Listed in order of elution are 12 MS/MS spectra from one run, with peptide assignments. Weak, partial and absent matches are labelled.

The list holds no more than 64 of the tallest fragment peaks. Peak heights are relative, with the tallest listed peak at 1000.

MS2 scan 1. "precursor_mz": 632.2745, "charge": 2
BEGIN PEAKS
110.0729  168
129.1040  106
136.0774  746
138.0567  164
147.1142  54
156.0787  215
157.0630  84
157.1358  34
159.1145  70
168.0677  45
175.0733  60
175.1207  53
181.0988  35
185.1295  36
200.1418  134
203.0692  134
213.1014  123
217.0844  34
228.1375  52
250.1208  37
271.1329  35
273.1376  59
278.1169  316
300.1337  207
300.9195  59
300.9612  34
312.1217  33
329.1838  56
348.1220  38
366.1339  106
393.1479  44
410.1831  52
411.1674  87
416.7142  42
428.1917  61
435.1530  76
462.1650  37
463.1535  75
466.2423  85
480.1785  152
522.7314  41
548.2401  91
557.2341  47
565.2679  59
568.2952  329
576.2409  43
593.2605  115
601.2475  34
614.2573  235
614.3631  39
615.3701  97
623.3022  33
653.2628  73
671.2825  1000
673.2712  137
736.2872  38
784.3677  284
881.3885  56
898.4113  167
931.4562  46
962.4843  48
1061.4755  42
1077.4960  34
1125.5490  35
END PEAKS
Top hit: SDYNLGGEQSGH - 0.99
Labelled peaks: y1 at 156.0787; y2 at 213.1014; y3 at 300.1337; y4 at 428.1917; y5 at 557.2341; y6 at 614.2573; y7 at 671.2825; y8 at 784.3677; y9 at 898.4113; y10 at 1061.4755; b2 at 203.0692; b3 at 366.1339; b4 at 480.1785; b5 at 593.2605; y4-H2O at 410.1831; y4-NH3 at 411.1674; y9-NH3 at 881.3885; y10-NH3²⁺ at 522.7314; b3-H2O at 348.1220; b4-H2O at 462.1650; b4-NH3 at 463.1535; b5-NH3 at 576.2409; a2 at 175.0733; a5 at 565.2679; int NL-CO at 200.1418; int NL at 228.1375; int YN-CO at 250.1208; int YN at 278.1169; int DYN at 393.1479; immonium H at 110.0729; immonium Y at 136.0774

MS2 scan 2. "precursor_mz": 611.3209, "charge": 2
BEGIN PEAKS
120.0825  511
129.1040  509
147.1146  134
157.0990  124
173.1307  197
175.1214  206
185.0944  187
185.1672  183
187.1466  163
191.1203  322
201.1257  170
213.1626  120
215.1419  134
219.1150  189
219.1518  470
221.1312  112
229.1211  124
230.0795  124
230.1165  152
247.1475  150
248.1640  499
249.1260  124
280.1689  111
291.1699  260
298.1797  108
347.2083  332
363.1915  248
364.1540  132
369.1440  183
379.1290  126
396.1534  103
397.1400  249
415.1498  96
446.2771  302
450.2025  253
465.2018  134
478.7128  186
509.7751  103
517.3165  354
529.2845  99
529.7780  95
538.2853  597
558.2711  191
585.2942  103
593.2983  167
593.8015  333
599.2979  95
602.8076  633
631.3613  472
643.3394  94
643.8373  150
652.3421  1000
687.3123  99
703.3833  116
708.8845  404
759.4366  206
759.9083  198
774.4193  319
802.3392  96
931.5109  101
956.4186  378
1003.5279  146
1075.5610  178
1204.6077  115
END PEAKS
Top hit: AFTQAQNAVSGK - 0.60
Labelled peaks: y1 at 147.1146; y3 at 291.1699; y7 at 703.3833; y8 at 774.4193; y10 at 1003.5279; b2 at 219.1150; y1-H2O at 129.1040; a2 at 191.1203; prec-NH3²⁺ at 602.8076; immonium F at 120.0825

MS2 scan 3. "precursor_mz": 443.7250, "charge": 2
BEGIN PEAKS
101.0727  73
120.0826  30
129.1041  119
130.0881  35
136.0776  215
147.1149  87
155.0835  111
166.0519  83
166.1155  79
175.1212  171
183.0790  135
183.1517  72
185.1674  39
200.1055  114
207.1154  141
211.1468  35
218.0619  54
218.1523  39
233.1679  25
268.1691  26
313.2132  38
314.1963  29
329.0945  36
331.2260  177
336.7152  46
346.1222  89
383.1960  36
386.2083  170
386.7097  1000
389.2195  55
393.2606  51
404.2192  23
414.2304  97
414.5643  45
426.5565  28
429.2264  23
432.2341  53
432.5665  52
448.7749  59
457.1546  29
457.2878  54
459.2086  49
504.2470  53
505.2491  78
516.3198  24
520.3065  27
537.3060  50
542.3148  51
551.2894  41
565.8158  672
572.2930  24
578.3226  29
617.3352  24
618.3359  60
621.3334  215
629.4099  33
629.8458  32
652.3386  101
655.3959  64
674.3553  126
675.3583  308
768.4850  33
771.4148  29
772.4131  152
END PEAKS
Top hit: AYTFDAAK - 0.85
Labelled peaks: y1 at 147.1149; y2 at 218.1523; y4 at 404.2192; y5 at 551.2894; y6 at 652.3386; y1-H2O at 129.1041; y1-NH3 at 130.0881; y4-H2O at 386.2083; a2 at 207.1154; immonium F at 120.0826; immonium Y at 136.0776

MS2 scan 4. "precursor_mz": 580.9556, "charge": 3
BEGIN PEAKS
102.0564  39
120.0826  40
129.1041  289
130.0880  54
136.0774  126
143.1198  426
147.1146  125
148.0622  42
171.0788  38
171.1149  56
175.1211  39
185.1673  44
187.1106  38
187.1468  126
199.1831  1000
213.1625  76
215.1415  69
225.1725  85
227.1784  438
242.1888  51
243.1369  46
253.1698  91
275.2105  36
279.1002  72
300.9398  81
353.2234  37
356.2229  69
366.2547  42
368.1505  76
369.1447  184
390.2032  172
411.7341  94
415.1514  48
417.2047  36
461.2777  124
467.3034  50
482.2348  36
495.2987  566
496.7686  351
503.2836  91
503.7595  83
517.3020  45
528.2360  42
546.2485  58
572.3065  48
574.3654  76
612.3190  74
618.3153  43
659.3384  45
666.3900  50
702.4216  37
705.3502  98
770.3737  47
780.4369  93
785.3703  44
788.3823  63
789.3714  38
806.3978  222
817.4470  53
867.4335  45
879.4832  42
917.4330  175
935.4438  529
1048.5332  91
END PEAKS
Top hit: GINM(ox)NAEDVNYDIKK as its M+1 isotope - 0.80
Labelled peaks: y1 at 147.1146; y2 at 275.2105; y5 at 666.3900; y6 at 780.4369; y13²⁺ at 785.3703; b2 at 171.1149; y1-H2O at 129.1041; y1-NH3 at 130.0880; b5-H2O at 528.2360; a2 at 143.1198; immonium E at 102.0564; immonium Y at 136.0774

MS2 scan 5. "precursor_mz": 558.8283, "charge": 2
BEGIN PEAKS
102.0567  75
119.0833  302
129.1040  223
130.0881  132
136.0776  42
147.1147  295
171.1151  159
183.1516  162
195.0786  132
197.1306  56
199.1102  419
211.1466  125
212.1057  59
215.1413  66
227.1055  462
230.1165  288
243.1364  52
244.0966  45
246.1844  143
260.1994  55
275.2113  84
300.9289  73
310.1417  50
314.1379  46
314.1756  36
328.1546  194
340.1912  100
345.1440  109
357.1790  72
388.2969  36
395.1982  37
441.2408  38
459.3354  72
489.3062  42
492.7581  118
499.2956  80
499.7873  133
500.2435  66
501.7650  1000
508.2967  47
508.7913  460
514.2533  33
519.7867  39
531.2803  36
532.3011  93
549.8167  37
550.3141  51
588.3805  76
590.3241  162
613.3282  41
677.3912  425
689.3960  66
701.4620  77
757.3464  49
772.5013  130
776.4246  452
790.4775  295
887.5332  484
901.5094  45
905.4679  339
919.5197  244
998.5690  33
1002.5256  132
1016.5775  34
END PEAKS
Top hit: TQDALEALKK - 0.90
Labelled peaks: y1 at 147.1147; y2 at 275.2113; y3 at 388.2969; y4 at 459.3354; y5 at 588.3805; y6 at 701.4620; y7 at 772.5013; y8 at 887.5332; y9²⁺ at 508.2967; b2 at 230.1165; b3 at 345.1440; y1-H2O at 129.1040; y1-NH3 at 130.0881; y9-NH3 at 998.5690; y9-H2O²⁺ at 499.2956; y9-NH3²⁺ at 499.7873; b2-H2O at 212.1057; prec-H2O²⁺ at 549.8167; prec-NH3²⁺ at 550.3141; int ALE at 314.1756; immonium E at 102.0567

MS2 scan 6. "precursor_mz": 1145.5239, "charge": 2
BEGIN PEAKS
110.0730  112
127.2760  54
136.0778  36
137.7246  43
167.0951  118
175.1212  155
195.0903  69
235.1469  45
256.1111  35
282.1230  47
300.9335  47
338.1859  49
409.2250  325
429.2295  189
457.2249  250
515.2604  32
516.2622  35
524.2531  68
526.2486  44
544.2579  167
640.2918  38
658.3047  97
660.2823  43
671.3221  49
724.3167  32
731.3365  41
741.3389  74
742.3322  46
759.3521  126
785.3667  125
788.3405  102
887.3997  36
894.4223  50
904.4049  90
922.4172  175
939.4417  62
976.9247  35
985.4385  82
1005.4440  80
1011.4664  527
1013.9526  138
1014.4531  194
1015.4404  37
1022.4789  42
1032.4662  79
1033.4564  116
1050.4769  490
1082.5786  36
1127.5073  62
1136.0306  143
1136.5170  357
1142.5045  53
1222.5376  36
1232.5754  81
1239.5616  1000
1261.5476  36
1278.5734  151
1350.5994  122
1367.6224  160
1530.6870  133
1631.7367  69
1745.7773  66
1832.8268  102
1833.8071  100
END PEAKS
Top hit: YVGHSNTYQPMPENFDAYR as its M+1 isotope - 0.99
Labelled peaks: y1 at 175.1212; y2 at 338.1859; y3 at 409.2250; y4 at 524.2531; y5 at 671.3221; y6 at 785.3667; y8 at 1011.4664; y9 at 1142.5045; y10 at 1239.5616; y11 at 1367.6224; y12 at 1530.6870; y13 at 1631.7367; y14 at 1745.7773; y15 at 1832.8268; y16²⁺ at 985.4385; y17²⁺ at 1013.9526; b4 at 457.2249; b5 at 544.2579; b6 at 658.3047; b7 at 759.3521; b8 at 922.4172; b9 at 1050.4769; b11 at 1278.5734; y10-NH3 at 1222.5376; y11-NH3 at 1350.5994; y16-NH3²⁺ at 976.9247; y17-NH3²⁺ at 1005.4440; b5-H2O at 526.2486; b6-H2O at 640.2918; b7-H2O at 741.3389; b7-NH3 at 742.3322; b8-H2O at 904.4049; b9-H2O at 1032.4662; b9-NH3 at 1033.4564; b11-NH3 at 1261.5476; a2 at 235.1469; a4 at 429.2295; a5 at 516.2622; a8 at 894.4223; a9 at 1022.4789; int GH-CO at 167.0951; int GH at 195.0903; int GHS at 282.1230; immonium H at 110.0730; immonium Y at 136.0778; y17²⁺ 13C at 1014.4531

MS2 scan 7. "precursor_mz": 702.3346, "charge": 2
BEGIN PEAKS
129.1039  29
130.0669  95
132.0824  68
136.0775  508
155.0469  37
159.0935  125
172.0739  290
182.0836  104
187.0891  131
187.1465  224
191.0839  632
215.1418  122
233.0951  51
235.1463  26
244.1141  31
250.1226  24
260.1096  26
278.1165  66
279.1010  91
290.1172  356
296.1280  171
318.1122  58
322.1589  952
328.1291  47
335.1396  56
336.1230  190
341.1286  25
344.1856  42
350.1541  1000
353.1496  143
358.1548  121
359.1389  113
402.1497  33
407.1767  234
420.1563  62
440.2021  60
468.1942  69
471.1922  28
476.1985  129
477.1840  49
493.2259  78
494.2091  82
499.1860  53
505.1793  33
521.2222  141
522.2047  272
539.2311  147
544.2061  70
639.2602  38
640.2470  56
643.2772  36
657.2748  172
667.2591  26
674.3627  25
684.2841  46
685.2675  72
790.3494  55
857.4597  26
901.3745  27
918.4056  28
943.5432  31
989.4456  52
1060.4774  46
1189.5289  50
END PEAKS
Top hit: TLEAAQFVSEHGD - 0.90
Labelled peaks: y3 at 328.1291; y5 at 544.2061; y6 at 643.2772; y7 at 790.3494; y8 at 918.4056; y9 at 989.4456; y10 at 1060.4774; y11 at 1189.5289; b2 at 215.1418; b3 at 344.1856; y8-NH3 at 901.3745; a2 at 187.1465

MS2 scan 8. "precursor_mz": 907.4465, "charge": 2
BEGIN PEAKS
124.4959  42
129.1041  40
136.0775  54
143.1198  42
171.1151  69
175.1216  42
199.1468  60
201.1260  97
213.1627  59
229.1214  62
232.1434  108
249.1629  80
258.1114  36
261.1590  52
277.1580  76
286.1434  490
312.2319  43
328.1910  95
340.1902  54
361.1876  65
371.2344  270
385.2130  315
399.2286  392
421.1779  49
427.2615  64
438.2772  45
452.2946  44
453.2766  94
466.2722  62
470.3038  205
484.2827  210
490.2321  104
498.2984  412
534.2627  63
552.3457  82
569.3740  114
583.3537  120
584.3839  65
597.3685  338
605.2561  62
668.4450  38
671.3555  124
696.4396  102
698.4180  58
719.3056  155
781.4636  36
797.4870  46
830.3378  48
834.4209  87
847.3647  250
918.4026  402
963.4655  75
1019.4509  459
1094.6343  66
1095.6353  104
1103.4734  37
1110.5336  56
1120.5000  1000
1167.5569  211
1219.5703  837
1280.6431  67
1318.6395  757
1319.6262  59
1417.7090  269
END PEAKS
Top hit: IYEQLGFEYPENGVR - 0.90
Labelled peaks: y1 at 175.1216; y6 at 671.3555; y7 at 834.4209; y8 at 963.4655; y9 at 1110.5336; y10 at 1167.5569; y11 at 1280.6431; b2 at 277.1580; b4 at 534.2627; a2 at 249.1629; immonium Y at 136.0775

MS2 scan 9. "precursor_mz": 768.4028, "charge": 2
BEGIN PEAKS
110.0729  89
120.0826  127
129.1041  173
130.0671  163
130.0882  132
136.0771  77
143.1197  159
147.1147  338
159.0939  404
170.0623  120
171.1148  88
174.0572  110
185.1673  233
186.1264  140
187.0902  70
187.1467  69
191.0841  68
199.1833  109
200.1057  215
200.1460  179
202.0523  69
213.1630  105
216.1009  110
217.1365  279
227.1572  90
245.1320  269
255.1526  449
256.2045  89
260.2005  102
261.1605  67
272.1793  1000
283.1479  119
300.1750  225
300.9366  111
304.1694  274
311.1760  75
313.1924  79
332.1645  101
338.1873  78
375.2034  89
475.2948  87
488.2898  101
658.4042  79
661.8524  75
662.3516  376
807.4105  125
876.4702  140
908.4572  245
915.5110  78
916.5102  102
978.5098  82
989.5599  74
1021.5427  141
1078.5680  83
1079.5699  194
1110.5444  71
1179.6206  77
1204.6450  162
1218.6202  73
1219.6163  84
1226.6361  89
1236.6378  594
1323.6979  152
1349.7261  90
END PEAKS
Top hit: WLGGTLTNW(diox)NTIK - 0.85
Labelled peaks: y1 at 147.1147; y2 at 260.2005; y4 at 475.2948; y6 at 807.4105; y7 at 908.4572; y8 at 1021.5427; y10 at 1179.6206; y11 at 1236.6378; y12 at 1349.7261; b2 at 300.1750; y1-H2O at 129.1041; y1-NH3 at 130.0882; y11-H2O at 1218.6202; y11-NH3 at 1219.6163; a2 at 272.1793; int GGT at 216.1009; immonium W at 159.0939

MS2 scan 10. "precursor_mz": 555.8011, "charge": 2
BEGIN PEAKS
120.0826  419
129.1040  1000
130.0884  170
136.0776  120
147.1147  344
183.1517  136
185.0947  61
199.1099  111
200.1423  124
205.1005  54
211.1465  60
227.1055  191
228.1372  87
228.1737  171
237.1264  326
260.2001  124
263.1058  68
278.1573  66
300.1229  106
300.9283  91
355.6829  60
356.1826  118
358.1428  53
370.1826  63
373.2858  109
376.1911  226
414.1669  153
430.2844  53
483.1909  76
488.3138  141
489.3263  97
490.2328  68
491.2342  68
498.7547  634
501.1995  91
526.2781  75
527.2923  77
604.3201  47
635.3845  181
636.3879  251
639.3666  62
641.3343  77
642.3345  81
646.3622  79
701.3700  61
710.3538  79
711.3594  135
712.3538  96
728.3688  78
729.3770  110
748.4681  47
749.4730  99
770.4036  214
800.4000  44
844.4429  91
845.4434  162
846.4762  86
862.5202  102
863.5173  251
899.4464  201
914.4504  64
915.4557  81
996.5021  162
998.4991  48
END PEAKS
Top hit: IPEMITFMK as its M+1 isotope - 0.99
Labelled peaks: y1 at 147.1147; y2 at 278.1573; y4 at 526.2781; y5 at 639.3666; y6 at 770.4036; y7 at 899.4464; y8 at 996.5021; y8²⁺ at 498.7547; b2 at 211.1465; y1-H2O at 129.1040; y1-NH3 at 130.0884; a2 at 183.1517; immonium F at 120.0826

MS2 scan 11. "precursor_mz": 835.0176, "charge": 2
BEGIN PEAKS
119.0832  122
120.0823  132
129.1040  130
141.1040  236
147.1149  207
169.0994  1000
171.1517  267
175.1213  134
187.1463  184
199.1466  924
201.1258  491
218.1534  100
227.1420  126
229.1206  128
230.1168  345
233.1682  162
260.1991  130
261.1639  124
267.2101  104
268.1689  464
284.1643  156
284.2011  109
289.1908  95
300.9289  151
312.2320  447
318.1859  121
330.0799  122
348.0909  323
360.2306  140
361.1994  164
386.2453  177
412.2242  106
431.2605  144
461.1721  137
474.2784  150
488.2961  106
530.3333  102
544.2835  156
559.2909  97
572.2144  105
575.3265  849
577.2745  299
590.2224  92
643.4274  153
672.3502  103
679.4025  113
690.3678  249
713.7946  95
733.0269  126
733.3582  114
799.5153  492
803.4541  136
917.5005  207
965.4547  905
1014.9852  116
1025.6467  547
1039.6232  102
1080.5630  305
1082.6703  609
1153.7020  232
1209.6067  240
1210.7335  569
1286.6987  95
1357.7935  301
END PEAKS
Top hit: VVIFGAGP(ox)IGVLVAAAAK - 0.75
Labelled peaks: y1 at 147.1149; y2 at 218.1534; y3 at 289.1908; y4 at 360.2306; y5 at 431.2605; y6 at 530.3333; y7 at 643.4274; y9 at 799.5153; y11 at 1025.6467; y12 at 1082.6703; y13 at 1153.7020; y14 at 1210.7335; y15 at 1357.7935; y15²⁺ at 679.4025; b2 at 199.1466; b3 at 312.2320; y1-H2O at 129.1040; y2-NH3 at 201.1258; a2 at 171.1517; int GP(ox)I at 284.1643; int LVA at 284.2011; int IFG at 318.1859; immonium F at 120.0823

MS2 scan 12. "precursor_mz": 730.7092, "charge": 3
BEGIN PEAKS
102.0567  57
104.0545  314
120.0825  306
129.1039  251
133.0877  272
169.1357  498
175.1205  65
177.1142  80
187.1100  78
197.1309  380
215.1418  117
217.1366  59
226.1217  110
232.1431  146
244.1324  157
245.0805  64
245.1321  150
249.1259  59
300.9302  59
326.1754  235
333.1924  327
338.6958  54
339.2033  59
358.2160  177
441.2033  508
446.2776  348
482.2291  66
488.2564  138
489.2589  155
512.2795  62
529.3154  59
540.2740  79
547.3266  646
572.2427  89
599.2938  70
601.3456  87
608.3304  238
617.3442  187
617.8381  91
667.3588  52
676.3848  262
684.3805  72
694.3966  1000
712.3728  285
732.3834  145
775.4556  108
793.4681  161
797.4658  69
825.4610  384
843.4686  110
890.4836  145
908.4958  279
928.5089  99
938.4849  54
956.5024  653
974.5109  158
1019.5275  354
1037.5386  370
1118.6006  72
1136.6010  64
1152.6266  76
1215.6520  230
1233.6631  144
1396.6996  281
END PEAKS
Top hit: no peptide assigned

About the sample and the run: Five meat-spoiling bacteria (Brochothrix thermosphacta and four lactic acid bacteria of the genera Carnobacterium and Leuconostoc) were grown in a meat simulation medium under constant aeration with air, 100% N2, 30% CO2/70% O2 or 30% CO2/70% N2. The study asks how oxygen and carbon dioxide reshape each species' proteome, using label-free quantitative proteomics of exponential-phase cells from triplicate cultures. Sample conditions: material: bacterial cells; medium: meat simulation medium; time: exponential growth phase. enzyme=trypsin. Spectra were acquired by HCD fragmentation; the instrument was Q Exactive HF-X.